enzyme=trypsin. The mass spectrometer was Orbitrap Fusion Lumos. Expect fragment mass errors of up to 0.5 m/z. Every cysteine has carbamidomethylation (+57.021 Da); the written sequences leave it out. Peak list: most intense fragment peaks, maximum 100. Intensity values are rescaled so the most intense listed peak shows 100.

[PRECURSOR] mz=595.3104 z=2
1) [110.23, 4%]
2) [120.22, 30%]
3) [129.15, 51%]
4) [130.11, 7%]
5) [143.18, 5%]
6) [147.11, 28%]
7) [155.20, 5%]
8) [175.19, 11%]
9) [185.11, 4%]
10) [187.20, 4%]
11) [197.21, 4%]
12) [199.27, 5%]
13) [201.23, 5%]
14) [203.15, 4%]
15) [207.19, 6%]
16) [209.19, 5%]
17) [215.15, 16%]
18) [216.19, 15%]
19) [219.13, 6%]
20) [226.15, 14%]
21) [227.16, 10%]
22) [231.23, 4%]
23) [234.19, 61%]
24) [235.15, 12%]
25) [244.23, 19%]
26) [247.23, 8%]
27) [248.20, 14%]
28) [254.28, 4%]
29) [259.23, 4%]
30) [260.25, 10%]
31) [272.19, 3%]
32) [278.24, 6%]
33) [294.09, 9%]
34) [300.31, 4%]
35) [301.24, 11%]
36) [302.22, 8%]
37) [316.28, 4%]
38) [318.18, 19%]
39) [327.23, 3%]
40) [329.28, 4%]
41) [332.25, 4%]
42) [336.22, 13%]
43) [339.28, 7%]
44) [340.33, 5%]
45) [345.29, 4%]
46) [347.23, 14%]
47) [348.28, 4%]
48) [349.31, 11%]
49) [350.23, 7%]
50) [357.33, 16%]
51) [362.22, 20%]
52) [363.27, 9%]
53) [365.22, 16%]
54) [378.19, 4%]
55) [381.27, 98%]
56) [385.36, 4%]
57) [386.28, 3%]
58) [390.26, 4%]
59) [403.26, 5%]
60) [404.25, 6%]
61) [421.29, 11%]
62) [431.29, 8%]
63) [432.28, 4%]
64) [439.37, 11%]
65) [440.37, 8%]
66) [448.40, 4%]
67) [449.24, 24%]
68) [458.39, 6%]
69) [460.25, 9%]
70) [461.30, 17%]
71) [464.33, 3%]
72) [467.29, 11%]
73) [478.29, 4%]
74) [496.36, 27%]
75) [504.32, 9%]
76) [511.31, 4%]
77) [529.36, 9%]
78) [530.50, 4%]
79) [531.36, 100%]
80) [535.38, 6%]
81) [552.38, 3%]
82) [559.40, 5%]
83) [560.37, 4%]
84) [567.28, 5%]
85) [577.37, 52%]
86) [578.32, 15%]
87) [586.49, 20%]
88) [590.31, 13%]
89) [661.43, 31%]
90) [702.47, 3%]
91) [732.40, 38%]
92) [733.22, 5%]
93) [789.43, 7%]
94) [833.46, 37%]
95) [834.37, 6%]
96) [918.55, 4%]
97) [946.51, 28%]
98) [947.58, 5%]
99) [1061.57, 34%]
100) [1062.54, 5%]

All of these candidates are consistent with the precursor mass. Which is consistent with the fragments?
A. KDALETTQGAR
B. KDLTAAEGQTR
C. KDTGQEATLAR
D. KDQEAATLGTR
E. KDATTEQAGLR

B (KDLTAAEGQTR).

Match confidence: 99%
Marked peaks: 175.19 = y1 | 226.15 = b2-H2O | 244.23 = b2 | 259.23 = y2-NH3 | 329.28 = a3 | 339.28 = b3-H2O | 357.33 = b3 | 365.22 = b7(2+) | 404.25 = y3 | 458.39 = b4 | 461.30 = y4 | 511.31 = b5-H2O | 529.36 = b5 | 530.50 = b5 13C | 531.36 = y10(2+) | 586.49 = parent-H2O(2+) | 590.31 = y5 | 661.43 = y6 | 732.40 = y7 | 733.22 = y7 13C | 833.46 = y8 | 834.37 = y8 13C | 946.51 = y9 | 947.58 = y9 13C | 1061.57 = y10 | 1062.54 = y10 13C